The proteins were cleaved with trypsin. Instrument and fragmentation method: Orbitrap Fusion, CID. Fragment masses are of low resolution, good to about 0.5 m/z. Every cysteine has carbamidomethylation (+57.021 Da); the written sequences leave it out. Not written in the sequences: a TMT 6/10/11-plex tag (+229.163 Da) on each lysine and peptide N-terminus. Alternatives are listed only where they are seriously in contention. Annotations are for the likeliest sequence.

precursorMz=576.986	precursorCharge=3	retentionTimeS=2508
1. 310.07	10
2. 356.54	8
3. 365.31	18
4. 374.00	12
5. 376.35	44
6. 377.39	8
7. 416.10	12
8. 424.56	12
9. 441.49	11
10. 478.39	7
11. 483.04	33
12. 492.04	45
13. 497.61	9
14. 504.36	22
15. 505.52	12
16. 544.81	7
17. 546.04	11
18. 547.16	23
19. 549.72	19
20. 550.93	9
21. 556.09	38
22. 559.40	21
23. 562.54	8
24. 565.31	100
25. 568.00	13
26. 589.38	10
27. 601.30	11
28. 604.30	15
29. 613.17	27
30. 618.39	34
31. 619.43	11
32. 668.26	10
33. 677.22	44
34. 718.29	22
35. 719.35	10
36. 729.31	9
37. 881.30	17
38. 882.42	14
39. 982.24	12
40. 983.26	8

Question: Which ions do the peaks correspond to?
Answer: 376.35 y1+ +K, 618.39 y3+ +LE, 881.30 b5+, 441.49 b5++, 613.17 b8++ +ETL, 677.22 b9++ +E, 377.39 y1+ 13C, 619.43 y3+ 13C

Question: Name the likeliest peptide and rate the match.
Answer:
1) HRPTCETLEK [probable, 90%]
2) M[+15.9949]LVEYTQNQK via the M+1 peak [outside chance, 5%]

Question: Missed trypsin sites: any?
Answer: The peptide contains none.

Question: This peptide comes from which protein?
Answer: Dynamin-binding protein (DNMBP, Q6XZF7), residues 666 to 675.